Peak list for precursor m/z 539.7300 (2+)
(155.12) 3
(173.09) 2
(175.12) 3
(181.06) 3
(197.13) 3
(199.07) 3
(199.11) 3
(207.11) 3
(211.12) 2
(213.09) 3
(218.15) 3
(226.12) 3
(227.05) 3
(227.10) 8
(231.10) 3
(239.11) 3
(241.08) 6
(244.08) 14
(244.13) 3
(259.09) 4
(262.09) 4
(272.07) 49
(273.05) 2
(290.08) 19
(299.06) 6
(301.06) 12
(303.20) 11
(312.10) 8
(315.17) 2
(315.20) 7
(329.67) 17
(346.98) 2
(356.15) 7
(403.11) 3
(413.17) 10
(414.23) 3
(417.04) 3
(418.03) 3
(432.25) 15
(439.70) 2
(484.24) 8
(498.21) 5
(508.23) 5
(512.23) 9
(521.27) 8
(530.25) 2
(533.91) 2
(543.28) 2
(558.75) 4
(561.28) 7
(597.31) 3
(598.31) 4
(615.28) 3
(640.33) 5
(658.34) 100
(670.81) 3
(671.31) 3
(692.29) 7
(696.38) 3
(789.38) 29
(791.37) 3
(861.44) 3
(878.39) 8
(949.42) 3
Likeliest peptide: EC[Carbamidomethyl]MPEEGVK
Confidence in the match: firm
Formula: C43H71N11O17S2; Calculated monoisotopic mass: 1077.4471 Da; Precursor mass error: -1.5 ppm; Intensity explained: 64%; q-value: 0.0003; From protein: Lon protease (lon, O66605); Residues: 273-281; Observed mass: 1077.445 Da
Peak assignments: internal PE-CO (199.11) | internal PE (227.10) | internal EE-CO (231.10) | internal EE-H2O (241.08) | internal EE (259.09) | a2 (262.09) | b2-H2O (272.07) | b2 (290.08) | y3 (303.20) | y6++ (329.67) | internal PEE (356.15) | b3-H2O (403.11) | internal PEEG (413.17) | y4-H2O (414.23) | y4 (432.25) | internal PEEGV (512.23) | y5-H2O (543.28) | y5 (561.28) | y6-H2O (640.33) | y6 (658.34) | y7 (789.38) | y8 (949.42)

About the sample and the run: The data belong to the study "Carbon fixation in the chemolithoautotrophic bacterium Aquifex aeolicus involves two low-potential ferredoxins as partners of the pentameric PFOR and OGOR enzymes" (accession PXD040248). Biological source: Aquifex aeolicus. Experimental condition: strain: VF5; material: cells; medium: SME mineral medium with thiosulfate under H2/CO2; time: late exponential phase; extract: total protein extract (5% SDS), S-Trap digestion. The enzyme used for digestion was trypsin. Instrument: Q Exactive; fragmentation: HCD.